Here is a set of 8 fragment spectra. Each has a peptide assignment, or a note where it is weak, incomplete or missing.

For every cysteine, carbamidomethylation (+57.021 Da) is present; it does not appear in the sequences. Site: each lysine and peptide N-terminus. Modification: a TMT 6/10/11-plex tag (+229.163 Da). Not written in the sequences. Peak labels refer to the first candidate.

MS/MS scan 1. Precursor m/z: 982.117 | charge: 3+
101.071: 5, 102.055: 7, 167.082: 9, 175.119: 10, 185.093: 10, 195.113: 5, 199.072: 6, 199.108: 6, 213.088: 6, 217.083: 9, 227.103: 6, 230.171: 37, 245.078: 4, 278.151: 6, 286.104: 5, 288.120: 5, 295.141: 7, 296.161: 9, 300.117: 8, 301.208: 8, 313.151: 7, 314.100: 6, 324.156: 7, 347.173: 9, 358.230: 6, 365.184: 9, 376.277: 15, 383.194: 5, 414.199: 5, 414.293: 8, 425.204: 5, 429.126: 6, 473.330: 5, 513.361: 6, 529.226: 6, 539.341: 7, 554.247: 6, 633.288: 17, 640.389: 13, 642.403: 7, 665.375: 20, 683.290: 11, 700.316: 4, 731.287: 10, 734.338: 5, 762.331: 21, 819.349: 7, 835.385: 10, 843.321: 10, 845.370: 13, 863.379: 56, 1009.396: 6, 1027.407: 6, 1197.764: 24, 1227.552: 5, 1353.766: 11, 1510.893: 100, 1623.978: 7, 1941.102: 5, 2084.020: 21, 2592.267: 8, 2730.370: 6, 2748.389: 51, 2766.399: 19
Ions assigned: 175.12 = y1+ +R | 301.21 = b1+ +A | 414.29 = b2+ +L | 513.36 = b3+ +V | 642.40 = b4+ +E | 665.38 = y6-H3PO4+ | 2084.02 = b17-H3PO4+ | 101.07 = imm Q | 102.06 = imm E | 230.17 = tag ion
Peptide matches:
* ALVEFESNPEETREPGS(ph)PPS(ph)VQR - moderate
* ALVEFES(ph)NPEETREPGSPPS(ph)VQR - very weak
Too few site-determining ions to place the modification firmly.

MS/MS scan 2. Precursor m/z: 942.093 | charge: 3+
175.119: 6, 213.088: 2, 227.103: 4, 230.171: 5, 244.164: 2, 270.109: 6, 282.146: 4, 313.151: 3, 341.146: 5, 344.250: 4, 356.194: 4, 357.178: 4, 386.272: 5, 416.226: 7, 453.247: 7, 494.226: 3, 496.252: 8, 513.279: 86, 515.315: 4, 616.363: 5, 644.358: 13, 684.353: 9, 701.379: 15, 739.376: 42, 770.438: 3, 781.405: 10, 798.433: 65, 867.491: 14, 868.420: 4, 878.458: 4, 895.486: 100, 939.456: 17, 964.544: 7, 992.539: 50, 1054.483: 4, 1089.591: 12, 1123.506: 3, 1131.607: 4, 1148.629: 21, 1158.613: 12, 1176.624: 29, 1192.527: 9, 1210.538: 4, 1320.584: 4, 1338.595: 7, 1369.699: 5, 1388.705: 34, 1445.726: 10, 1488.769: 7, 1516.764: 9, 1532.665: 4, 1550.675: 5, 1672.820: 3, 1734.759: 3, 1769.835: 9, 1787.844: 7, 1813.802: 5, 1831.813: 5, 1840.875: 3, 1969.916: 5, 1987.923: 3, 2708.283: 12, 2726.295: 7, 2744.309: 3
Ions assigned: 175.12 = y1+ +R | 416.23 = y4+ +PSG | 513.28 = y5+ +P | 739.38 = y7+ +PE | 868.42 = y8+ +E | 939.46 = y9+ +A | 1054.48 = y10+ +D | 386.27 = b1+ +R | 515.32 = b2+ +E | 644.36 = b3+ +E | 701.38 = b4+ +G | 798.43 = b5+ +P | 895.49 = b6+ +P | 992.54 = b7+ +P | 1089.59 = b8+ +P | 1176.62 = b9+ +S | 1388.71 = b11+ +PD | 1445.73 = b12+ +G | 1516.76 = b13+ +A | 496.25 = y5-NH3+ | 313.15 = y6-NH3++ | 1123.51 = y11-H3PO4+ | 1210.54 = y12-H3PO4+ | 1338.60 = y14-H3PO4+ | 1550.68 = y16-H3PO4+ | 1734.76 = y18-H3PO4+ | 1831.81 = y19-H3PO4+ | 684.35 = b4-NH3+ | 781.41 = b5-NH3+ | 878.46 = b6-NH3+ | 1158.61 = b9-H2O+ | 1672.82 = b15-H3PO4+ | 1787.84 = b16-H3PO4+ | 1987.92 = b18-H3PO4+ | 616.36 = a3+ | 770.44 = a5+ | 867.49 = a6+ | 964.54 = a7+ | 1148.63 = a9+ | 1488.77 = a13+ | 213.09 = internal PD | 227.10 = internal EP | 270.11 = internal PDG | 282.15 = internal PPS | 341.15 = internal PDGA | 494.23 = internal PPSPD | 230.17 = tag ion
Peptide matches:
* REEGPPPPSPDGASS(ph)DAEPEPPSGR - moderate
* REEGPPPPSPDGAS(ph)SDAEPEPPSGR - very weak
Too few site-determining ions to place the modification firmly.

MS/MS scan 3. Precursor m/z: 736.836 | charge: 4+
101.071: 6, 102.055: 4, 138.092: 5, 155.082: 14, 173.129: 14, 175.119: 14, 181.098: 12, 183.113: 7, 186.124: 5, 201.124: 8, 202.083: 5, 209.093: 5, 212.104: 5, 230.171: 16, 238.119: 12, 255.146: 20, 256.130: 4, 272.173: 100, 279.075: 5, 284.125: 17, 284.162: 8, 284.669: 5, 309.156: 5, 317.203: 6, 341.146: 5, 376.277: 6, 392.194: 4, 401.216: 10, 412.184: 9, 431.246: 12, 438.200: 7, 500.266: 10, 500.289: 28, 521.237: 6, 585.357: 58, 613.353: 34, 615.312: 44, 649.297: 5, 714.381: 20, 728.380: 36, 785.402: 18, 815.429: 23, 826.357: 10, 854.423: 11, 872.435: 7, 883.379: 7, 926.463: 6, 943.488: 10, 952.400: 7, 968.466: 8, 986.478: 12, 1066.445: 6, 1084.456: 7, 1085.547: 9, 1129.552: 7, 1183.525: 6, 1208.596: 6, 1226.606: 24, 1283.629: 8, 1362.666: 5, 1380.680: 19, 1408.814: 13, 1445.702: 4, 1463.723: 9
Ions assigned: 175.12 = y1+ +R | 272.17 = y2+ +P | 401.22 = y3+ +E | 500.29 = y4+ +V | 615.31 = y5+ +D | 714.38 = y6+ +V | 815.43 = y7+ +T | 943.49 = y8+ +Q | 1129.55 = y10+ +GE | 1226.61 = y11+ +P | 1283.63 = y12+ +G | 1380.68 = y13+ +P | 317.20 = b1+ +S | 431.25 = b2+ +N | 826.36 = b5+ +S(ph)ID | 883.38 = b6+ +G | 1084.46 = b8+ +SN | 1183.53 = b9+ +V | 255.15 = y2-NH3+ | 926.46 = y8-NH3+ | 1208.60 = y11-H2O+ | 1362.67 = y13-H2O+ | 1463.72 = y14-H3PO4+ | 500.27 = b3-H3PO4+ | 613.35 = b4-H3PO4+ | 728.38 = b5-H3PO4+ | 785.40 = b6-H3PO4+ | 872.44 = b7-H3PO4+ | 952.40 = b7-H2O+ | 986.48 = b8-H3PO4+ | 1066.45 = b8-H2O+ | 1085.55 = b9-H3PO4+ | 155.08 = internal PG | 173.13 = internal VT-CO | 183.11 = internal VT-H2O | 201.12 = internal VT | 202.08 = internal SN | 212.10 = internal GPG | 279.08 = internal T(ph)P | 284.13 = internal PGE | 309.16 = internal PGPG | 341.15 = internal GPGE | 412.18 = internal PGEQ | 438.20 = internal PGPGE | 101.07 = imm Q | 102.06 = imm E | 230.17 = tag ion
Peptide matches:
* SNS(ph)IDGSNVTVT(ph)PGPGEQTVDVEPR - strong
* SNS(ph)IDGSNVT(ph)VTPGPGEQTVDVEPR - very weak
Too few site-determining ions to place the modification firmly.
Formula: C113[13C]4H193N32[15N]O51P2 | Share of listed intensity explained: 80%

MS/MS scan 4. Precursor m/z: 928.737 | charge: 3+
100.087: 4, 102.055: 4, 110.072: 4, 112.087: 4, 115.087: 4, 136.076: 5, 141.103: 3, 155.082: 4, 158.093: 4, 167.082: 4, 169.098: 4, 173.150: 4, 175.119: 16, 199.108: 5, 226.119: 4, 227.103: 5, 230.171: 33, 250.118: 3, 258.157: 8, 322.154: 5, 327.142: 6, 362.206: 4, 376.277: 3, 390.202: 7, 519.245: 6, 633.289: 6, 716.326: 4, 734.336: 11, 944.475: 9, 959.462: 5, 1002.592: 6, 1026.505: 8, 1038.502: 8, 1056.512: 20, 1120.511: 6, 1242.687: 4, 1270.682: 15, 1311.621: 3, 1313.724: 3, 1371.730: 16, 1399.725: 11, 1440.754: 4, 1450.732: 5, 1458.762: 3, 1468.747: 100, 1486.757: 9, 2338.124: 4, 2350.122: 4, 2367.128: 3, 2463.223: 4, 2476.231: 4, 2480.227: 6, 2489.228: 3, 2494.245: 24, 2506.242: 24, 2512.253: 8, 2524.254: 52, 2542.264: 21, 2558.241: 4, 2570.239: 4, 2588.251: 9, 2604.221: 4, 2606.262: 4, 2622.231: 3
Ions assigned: 175.12 = y1+ +R | 322.15 = y2+ +M(ox) | 390.20 = b1+ +C | 519.25 = b2+ +E | 633.29 = b3+ +N | 734.34 = b4+ +T | 944.48 = b6+ +PL | 1270.68 = b9+ +IGR | 1399.73 = b10+ +E | 158.09 = y1-NH3+ | 258.16 = y2-CH4SO+ | 1120.51 = y10-H3PO4+ | 716.33 = b4-H2O+ | 1468.75 = b11-H3PO4+ | 362.21 = a1+ | 1242.69 = a9+ | 1371.73 = a10+ | 102.06 = imm E | 112.09 = imm R-NH3 | 136.08 = imm Y | 230.17 = tag ion
Peptide matches:
* CENTPLIGRES(ph)PPPS(ph)YTSSM(ox)R - very weak
* CENTPLIGRES(ph)PPPSYTS(ph)SM(ox)R - very weak
* CENTPLIGRES(ph)PPPSYTSS(ph)M(ox)R - very weak
* CENTPLIGRES(ph)PPPSYT(ph)SSM(ox)R - very weak
Too few site-determining ions to place the modification firmly.

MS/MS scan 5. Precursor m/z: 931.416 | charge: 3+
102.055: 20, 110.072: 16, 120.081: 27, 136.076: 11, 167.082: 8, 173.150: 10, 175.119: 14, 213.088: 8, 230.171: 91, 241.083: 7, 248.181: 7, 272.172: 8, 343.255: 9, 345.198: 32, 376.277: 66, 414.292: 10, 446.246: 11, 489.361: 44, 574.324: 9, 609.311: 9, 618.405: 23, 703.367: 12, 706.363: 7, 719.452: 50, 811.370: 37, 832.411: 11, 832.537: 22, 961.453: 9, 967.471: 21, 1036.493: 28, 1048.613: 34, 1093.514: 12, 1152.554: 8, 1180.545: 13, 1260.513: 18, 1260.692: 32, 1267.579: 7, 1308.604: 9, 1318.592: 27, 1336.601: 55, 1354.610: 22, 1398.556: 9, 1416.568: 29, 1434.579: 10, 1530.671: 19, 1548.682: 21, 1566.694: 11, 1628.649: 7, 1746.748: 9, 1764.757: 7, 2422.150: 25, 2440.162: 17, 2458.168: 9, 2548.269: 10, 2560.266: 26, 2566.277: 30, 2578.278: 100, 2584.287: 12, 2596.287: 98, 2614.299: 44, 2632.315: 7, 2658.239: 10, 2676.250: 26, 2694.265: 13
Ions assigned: 376.28 = y1+ +K | 489.36 = y2+ +L | 618.41 = y3+ +E | 719.45 = y4+ +T | 832.54 = y5+ +I | 1048.61 = y7+ +SE | 1260.69 = y9+ +PD | 345.20 = b1+ +D | 446.25 = b2+ +T | 609.31 = b3+ +Y | 811.37 = b5+ +SD | 967.47 = b6+ +R | 1036.49 = b7-H3PO4+ | 1093.51 = b8-H3PO4+ | 1180.55 = b9-H3PO4+ | 1260.51 = b9-H2O+ | 1267.58 = b10-H3PO4+ | 1434.58 = b11-H3PO4+ | 102.06 = imm E | 136.08 = imm Y | 230.17 = tag ion
Peptide matches:
* DTYSDRS(ph)GSSS(ph)PDSEITELK - moderate
* DTYSDRSGS(ph)SS(ph)PDSEITELK - very weak
* DTYSDRSGSS(ph)S(ph)PDSEITELK - very weak
Too few site-determining ions to place the modification firmly.

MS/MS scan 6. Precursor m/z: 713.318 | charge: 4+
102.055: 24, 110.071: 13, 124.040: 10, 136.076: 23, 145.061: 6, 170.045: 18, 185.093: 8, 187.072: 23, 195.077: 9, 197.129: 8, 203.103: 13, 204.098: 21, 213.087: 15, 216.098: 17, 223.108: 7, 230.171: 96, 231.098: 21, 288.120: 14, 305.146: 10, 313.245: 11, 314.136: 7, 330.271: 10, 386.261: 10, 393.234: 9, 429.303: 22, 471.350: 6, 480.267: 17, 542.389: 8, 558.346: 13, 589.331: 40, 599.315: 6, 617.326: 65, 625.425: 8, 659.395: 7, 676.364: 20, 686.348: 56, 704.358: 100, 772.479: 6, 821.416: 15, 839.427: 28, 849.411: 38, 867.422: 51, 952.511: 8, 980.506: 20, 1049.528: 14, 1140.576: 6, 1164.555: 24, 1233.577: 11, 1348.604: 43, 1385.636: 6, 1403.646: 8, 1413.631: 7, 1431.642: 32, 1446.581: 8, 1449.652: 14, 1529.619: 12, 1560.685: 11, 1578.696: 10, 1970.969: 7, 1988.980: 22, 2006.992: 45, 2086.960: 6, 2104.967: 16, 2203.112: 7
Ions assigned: 204.10 = y2+ +NA | 305.15 = y3+ +T | 393.23 = b1+ +Y | 480.27 = b2+ +S | 617.33 = b3+ +H | 704.36 = b4+ +S | 867.42 = b5+ +Y | 980.51 = b6+ +L | 187.07 = y2-NH3+ | 288.12 = y3-NH3+ | 599.32 = b3-H2O+ | 686.35 = b4-H2O+ | 849.41 = b5-H2O+ | 1049.53 = b7-H3PO4+ | 1164.56 = b8-H3PO4+ | 1446.58 = b10-H3PO4+ | 2104.97 = b14-H3PO4+ | 589.33 = a3+ | 676.36 = a4+ | 839.43 = a5+ | 952.51 = a6+ | 203.10 = internal TE-CO | 213.09 = internal TE-H2O | 216.10 = internal TN | 231.10 = internal TE | 429.30 = internal AK | 471.35 = internal KL | 542.39 = internal AKL | 558.35 = internal EAK | 659.40 = internal TEAK | 102.06 = imm E | 110.07 = imm H | 136.08 = imm Y | 230.17 = tag ion
Peptide matches:
* YSHSYLS(ph)DS(ph)DTEAKLTETNA - moderate
* YSHSYLS(ph)DSDT(ph)EAKLTETNA - very weak
* YSHSYLS(ph)DSDTEAKLT(ph)ETNA - very weak
* YSHSYLSDS(ph)DT(ph)EAKLTETNA - very weak
Too few site-determining ions to place the modification firmly.

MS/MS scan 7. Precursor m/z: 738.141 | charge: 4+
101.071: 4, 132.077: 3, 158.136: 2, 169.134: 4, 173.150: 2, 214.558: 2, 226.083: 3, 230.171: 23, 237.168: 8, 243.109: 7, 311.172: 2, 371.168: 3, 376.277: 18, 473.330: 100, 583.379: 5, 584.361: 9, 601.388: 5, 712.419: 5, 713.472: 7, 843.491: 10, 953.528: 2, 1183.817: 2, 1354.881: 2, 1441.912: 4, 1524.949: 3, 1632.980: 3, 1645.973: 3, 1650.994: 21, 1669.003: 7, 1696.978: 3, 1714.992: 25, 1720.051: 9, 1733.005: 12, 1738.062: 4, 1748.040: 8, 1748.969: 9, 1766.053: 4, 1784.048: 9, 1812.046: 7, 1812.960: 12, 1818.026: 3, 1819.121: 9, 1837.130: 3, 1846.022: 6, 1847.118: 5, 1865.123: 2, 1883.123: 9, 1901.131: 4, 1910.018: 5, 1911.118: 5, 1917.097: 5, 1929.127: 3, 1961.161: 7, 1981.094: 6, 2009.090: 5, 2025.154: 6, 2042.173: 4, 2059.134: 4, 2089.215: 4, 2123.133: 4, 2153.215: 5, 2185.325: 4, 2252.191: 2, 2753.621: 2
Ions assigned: 376.28 = y1+ +K | 473.33 = y2+ +P | 237.17 = y2++ | 601.39 = y3+ +Q | 843.49 = y5+ +NQ | 583.38 = y3-H2O+ | 584.36 = y3-NH3+ | 712.42 = y4-NH3+ | 713.47 = b3-H3PO4+ | 1183.82 = b5-H3PO4+ | 1354.88 = b7-H3PO4+ | 1441.91 = b8-H3PO4+ | 1645.97 = b10-H3PO4+ | 1812.96 = b11-H3PO4+ | 1910.02 = b12-H3PO4+ | 2009.09 = b13-H3PO4+ | 2123.13 = b14-H3PO4+ | 243.11 = internal NQ | 311.17 = internal PVN | 371.17 = internal NQQ | 101.07 = imm Q | 230.17 = tag ion
Peptide matches:
* KGS(ph)LKNGSM(ox)GS(ph)PVNQQPK - strong
Formula: C109[13C]16H215N29[15N]4O41P2S | Share of listed intensity explained: 50%

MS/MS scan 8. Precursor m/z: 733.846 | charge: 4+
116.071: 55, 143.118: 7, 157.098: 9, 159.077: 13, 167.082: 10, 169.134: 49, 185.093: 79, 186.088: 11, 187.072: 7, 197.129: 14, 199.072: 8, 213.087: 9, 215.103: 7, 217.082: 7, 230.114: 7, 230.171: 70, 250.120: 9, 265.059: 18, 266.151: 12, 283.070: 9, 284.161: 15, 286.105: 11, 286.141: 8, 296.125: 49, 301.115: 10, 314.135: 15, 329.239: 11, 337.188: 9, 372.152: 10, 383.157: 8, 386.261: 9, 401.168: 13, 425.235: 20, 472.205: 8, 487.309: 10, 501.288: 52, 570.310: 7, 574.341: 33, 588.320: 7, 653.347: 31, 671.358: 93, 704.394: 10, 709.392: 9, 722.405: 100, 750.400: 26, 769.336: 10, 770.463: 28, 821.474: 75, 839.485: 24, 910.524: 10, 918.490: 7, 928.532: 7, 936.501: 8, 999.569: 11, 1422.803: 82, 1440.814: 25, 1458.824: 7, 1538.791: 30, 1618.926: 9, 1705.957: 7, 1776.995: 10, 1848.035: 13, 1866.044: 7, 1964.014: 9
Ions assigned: 116.07 = y1+ +P | 283.07 = y2+ +S(ph) | 329.24 = b1+ +V | 386.26 = b2+ +G | 501.29 = b3+ +D | 588.32 = b4+ +S | 769.34 = b5+ +T(ph) | 1538.79 = b10+ | 1964.01 = b15+ | 185.09 = y2-H3PO4+ | 265.06 = y2-H2O+ | 314.14 = y3-H3PO4+ | 401.17 = y4-H3PO4+ | 472.21 = y5-H3PO4+ | 570.31 = b4-H2O+ | 671.36 = b5-H3PO4+ | 1440.81 = b10-H3PO4+ | 1866.04 = b15-H3PO4+ | 230.11 = internal SAA | 266.15 = internal PVS-H2O | 284.16 = internal PVS | 286.14 = internal AVD | 301.12 = internal DAN | 372.15 = internal DANA | 574.34 = internal SEK | 770.46 = internal PVSEK | 230.17 = tag ion
Peptide matches:
* VGDST(ph)PVSEKPVSAAVDANASES(ph)P - strong
Formula: C112[13C]8H198N28[15N]2O50P2 | Share of listed intensity explained: 48% | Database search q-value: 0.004

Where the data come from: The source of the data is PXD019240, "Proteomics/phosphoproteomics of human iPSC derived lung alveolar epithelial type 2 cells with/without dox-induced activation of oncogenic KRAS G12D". Species sampled: Homo sapiens. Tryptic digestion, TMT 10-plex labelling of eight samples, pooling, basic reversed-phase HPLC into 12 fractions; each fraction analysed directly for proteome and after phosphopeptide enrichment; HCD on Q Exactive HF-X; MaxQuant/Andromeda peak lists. The digesting enzyme was trypsin. Tandem mass spectra were obtained on Q Exactive HF-X. Peaks come from MaxQuant's processed lists, in which most multiply charged fragments are given as 1+.